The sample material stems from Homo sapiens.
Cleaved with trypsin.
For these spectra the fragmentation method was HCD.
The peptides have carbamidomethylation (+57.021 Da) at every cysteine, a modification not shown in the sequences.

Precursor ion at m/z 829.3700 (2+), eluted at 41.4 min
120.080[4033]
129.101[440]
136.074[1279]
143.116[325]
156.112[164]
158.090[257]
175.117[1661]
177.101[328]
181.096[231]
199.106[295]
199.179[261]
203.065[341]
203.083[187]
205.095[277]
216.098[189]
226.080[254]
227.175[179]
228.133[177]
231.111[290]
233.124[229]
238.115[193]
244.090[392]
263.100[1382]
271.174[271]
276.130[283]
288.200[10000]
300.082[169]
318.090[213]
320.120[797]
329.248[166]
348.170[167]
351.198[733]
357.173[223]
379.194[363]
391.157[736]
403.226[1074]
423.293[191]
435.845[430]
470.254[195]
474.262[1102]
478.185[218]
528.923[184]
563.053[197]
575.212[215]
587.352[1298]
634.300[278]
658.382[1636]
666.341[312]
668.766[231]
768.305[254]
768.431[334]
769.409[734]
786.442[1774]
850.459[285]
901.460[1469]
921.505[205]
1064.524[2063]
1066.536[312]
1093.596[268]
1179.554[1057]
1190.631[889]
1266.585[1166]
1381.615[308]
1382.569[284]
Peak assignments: y2 at 288.200, immonium F at 120.080, y9 at 1064.524, y7 at 786.442, y1 at 175.117, y6 at 658.382, y8 at 901.460, FD internal at 263.100, y5 at 587.352, immonium Y at 136.074, y11 at 1266.585, y4 at 474.262, y3 at 403.226, y10 at 1179.554, GFD internal at 320.120, b4 at 391.157, y7-NH3 at 769.409, DQ internal at 244.090, DS internal at 203.065, y7-H2O at 768.431, GF-CO internal at 177.101, y12 at 1381.615, b3 at 276.130, GF internal at 205.095, y2-NH3 at 271.174, y1-NH3 at 158.090, b5 at 478.185, DSD internal at 318.090, DSD-H2O internal at 300.082
Possible peptides:
1) AGFDSDYDQALADIR selected as M+1 (fairly confident)
Intensity explained: 79%; Bonds covered: 12 of 14; Species: Homo sapiens; Measured neutral mass: 1656.725 Da (M+1 peak); Order not fixed by the main ion series: A1-F3